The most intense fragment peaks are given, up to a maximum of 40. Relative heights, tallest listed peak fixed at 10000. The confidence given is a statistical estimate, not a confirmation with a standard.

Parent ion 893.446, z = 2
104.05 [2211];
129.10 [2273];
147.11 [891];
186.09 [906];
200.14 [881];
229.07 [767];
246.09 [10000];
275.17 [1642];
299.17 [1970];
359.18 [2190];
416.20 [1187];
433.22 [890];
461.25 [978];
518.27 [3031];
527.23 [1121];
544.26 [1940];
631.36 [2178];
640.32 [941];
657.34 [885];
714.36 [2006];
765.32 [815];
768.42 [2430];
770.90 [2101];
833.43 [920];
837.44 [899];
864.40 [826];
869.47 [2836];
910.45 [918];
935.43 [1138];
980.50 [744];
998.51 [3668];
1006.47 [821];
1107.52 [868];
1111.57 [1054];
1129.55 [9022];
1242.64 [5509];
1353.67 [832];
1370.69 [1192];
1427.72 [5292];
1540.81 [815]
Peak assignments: M immonium = 104.05; y1-H2O = 129.10; y1 = 147.11; int. GQ = 186.09; y2-H2O = 200.14; b2-NH3 = 229.07; b2 = 246.09; y3 = 275.17; int. IGQ = 299.17; b3 = 359.18; b4 = 416.20; y4 = 461.25; y5 = 518.27; b5-NH3 = 527.23; b5 = 544.26; y6 = 631.36; b6-NH3 = 640.32; b6 = 657.34; y13^2+ = 714.36; y7 = 768.42; y14^2+ = 770.90; y8 = 869.47; y9-H2O = 980.50; y9 = 998.51; y10 = 1129.55; y11 = 1242.64; y12-NH3 = 1353.67; y12 = 1370.69; y13 = 1427.72; y14 = 1540.81
ID: MNIGQIMETHLGWGAK, 0.99
Calculated monoisotopic mass: 1784.8702 Da | Share of listed intensity explained: 89% | Taxon: Nitratidesulfovibrio vulgaris | Neutral mass: 1784.877 Da

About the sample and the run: Species listed for the study: Nitratidesulfovibrio vulgaris str. Hildenborough and Methanococcus maripaludis S2. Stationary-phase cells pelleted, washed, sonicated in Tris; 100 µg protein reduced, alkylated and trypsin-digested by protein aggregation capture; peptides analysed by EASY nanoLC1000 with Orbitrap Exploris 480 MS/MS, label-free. The sample: material: whole cells; medium: CCMA medium, anaerobic, 37 °C; time: stationary phase. Digestion protease: trypsin. MS instrument: Orbitrap Exploris 480 | fragmentation: HCD.